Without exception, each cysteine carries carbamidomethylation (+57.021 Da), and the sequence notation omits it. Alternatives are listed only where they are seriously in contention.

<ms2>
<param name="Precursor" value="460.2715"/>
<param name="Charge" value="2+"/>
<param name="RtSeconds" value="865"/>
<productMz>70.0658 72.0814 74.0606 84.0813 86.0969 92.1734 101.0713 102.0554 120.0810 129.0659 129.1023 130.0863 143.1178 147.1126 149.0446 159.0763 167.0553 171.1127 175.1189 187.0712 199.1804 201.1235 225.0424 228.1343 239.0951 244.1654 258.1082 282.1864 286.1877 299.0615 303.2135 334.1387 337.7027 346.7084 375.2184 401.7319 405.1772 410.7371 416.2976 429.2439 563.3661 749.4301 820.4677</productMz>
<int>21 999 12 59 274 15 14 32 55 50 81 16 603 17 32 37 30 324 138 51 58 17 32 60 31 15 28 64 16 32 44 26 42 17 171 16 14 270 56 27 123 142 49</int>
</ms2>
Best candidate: VAGEFIKR (confident, 99%)
PTMs: none
Chemical formula: C42H70N12O11
Matched intensity: 90%
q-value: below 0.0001
Organism: Aliivibrio salmonicida
Residues whose order the peaks leave open: none
Fragment matches:
* 72.08 = V immonium
* 84.08 = K-17 immonium
* 86.10 = L/I immonium
* 101.07 = internal AG-28
* 102.06 = E immonium
* 120.08 = F immonium
* 129.07 = internal AG
* 143.12 = a_2
* 159.08 = internal GE-28
* 171.11 = b_2
* 175.12 = y_1
* 187.07 = internal GE
* 228.13 = b_3
* 258.11 = internal AGE
* 282.19 = y_4^2
* 286.19 = y_2-17
* 303.21 = y_2
* 334.14 = internal GEF
* 337.70 = y_5-18^2
* 346.71 = y_5^2
* 375.22 = y_6^2
* 401.73 = y_7-18^2
* 405.18 = internal AGEF
* 410.74 = y_7^2
* 416.30 = y_3
* 563.37 = y_4
* 749.43 = y_6
* 820.47 = y_7

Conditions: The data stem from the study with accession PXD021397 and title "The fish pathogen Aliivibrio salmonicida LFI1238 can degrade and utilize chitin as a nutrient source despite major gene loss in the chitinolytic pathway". The sample analysed here came from Aliivibrio salmonicida LFI1238. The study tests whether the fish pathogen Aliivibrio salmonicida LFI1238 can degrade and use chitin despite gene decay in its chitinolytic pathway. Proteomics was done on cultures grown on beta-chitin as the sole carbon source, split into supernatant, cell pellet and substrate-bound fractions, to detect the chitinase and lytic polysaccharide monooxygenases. Recorded for this sample: strain: LFI1238; medium: minimal medium with 1% beta-chitin as sole carbon source; time: mid-exponential phase. Digested with trypsin. Instrument used: Q Exactive. Fragmentation used: HCD.